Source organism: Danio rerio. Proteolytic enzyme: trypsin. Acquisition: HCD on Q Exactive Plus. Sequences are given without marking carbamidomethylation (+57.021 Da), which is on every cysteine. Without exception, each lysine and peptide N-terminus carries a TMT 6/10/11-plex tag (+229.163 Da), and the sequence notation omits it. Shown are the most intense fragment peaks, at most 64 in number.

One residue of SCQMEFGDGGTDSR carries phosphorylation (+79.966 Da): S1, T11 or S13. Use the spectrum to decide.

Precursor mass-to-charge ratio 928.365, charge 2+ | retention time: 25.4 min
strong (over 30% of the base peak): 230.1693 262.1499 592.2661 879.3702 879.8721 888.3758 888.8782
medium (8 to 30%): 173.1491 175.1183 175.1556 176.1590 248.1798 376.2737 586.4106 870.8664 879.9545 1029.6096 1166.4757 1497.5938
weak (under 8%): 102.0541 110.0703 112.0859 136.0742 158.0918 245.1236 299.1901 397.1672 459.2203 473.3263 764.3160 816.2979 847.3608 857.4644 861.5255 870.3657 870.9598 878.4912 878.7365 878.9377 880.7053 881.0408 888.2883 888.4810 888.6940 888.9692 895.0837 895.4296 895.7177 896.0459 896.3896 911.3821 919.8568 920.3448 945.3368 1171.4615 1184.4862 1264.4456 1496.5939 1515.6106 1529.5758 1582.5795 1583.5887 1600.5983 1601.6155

The position is S1, as in S[+79.9663]CQMEFGDGGTDSR. With the modification on S1 there is a fit to b1 at 397.1672, y6 at 592.2661 and y9 at 911.3821; with it on T11 there is not. Take y2 at 262.1499, b1 at 397.1672 and y6 at 592.2661: this evidence fits S1 and not S13.

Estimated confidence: 0.99
Annotated peaks: 175.1183 is y1; 262.1499 is y2; 592.2661 is y6; 764.3160 is y8; 911.3821 is y9; 1171.4615 is y11; 397.1672 is b1; 816.2979 is b4; 945.3368 is b5; 1264.4456 is b8; 158.0918 is y1-17; 245.1236 is y2-17; 459.2203 is b2-98; 847.3608 is b5-98; 1166.4757 is b8-98; 1496.5939 is b12-98; 879.3702 is p-98^2; 102.0541 is Imm-E; 112.0859 is Imm-R-17; 230.1693 is whole tag; 879.8721 is p-98^2+i; 1497.5938 is b12-98+i